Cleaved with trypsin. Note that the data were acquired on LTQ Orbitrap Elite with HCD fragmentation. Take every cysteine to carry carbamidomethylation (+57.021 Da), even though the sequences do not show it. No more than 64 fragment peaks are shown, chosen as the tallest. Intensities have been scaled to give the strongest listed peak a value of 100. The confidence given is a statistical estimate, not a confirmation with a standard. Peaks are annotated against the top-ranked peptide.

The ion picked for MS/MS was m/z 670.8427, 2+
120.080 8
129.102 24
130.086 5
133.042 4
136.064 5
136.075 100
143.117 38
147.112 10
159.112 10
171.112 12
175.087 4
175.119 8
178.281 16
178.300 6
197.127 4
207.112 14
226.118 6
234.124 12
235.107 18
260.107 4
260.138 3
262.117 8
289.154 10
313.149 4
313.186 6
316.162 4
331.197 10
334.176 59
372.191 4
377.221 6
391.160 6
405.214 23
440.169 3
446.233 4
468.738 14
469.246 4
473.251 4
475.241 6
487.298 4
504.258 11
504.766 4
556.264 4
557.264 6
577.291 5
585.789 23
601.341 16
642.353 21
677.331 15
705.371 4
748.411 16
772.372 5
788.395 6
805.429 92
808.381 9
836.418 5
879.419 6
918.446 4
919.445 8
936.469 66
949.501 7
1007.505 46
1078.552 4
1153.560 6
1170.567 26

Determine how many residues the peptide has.
The peptide has 12 residues.

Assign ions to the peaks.
136.075 [imm. Y] | 805.429 [y7] | 936.469 [y8] | 334.176 [b3] | 1007.505 [y9] | 143.117 [a2] | 1170.567 [y10] | 129.102 [y1-H2O] | 405.214 [b4] | 585.789 [y10 2+] | 235.107 [internal YA] | 748.411 [y6] | 601.341 [y5] | 468.738 [y8 2+] | 207.112 [internal YA-CO] | 234.124 [internal FN-CO] | 171.112 [b2] | 504.258 [y9 2+] | 147.112 [y1] | 331.197 [y3] | 120.080 [imm. F] | 262.117 [internal FN] | 919.445 [y8-NH3] | 377.221 [a4] | 313.186 [y3-H2O] | 788.395 [y7-NH3] | 475.241 [internal GFNR] | 130.086 [y1-NH3] | 260.107 [internal AMG] | 316.162 [b3-H2O] | 487.298 [y4]

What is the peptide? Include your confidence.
{"GIYAMGFNRPSK": 0.99}